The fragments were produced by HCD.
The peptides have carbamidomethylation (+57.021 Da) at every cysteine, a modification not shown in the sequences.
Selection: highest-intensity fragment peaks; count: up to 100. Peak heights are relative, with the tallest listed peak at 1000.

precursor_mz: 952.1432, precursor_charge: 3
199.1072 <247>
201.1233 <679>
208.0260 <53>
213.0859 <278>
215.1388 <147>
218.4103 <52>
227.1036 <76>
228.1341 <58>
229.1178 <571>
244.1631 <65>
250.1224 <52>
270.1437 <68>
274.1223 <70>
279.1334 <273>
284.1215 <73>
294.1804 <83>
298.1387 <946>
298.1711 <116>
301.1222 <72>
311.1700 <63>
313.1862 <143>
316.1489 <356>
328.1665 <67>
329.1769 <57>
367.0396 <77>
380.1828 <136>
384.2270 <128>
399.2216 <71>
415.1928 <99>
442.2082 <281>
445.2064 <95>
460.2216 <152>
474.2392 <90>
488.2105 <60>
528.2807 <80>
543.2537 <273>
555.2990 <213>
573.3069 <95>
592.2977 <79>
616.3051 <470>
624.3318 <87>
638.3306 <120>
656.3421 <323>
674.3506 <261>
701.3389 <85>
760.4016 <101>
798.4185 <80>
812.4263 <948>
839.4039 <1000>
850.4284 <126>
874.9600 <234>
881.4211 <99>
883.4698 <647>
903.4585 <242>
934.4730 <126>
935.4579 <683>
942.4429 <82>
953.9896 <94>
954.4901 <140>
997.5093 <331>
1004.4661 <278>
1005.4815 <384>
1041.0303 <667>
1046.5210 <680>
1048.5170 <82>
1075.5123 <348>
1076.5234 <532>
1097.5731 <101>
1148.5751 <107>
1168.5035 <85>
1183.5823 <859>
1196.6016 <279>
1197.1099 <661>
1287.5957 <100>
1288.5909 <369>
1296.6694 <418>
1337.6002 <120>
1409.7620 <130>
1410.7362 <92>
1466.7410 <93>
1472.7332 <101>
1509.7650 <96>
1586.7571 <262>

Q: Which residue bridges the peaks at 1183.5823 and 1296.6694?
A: With a residue mass of 113.0841, leucine or isoleucine (L/I) matches the gap of 113.0871.

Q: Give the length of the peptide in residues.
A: 27 amino acid residues.

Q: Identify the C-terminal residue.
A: Arginine [R].

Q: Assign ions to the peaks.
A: 616.31 [y5], 812.43 [y7], 883.47 [y8], 1046.52 [y9], 1183.58 [y10], 592.30 [y10 2+], 1296.67 [y11], 1409.76 [y12], 874.96 [y16 2+], 903.46 [y17 2+], 953.99 [y18 2+], 997.51 [y19 2+], 1041.03 [y20 2+], 1097.57 [y21 2+], 1196.60 [y23 2+], 229.12 [b2], 316.15 [b3], 760.40 [y14-H2O 2+], 298.14 [b3-H2O], 445.21 [b4-H2O], 201.12 [a2], 199.11 [PT internal], 215.14 [TI internal], 227.10 [PE internal], 294.18 [PVP internal], 399.22 [PTIS internal], 954.49 [y18 2+ isotope], 1197.11 [y23 2+ isotope]

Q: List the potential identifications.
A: DLSFPTISSTGPNGAIIHYAPVPETNR (fairly confident, 90%)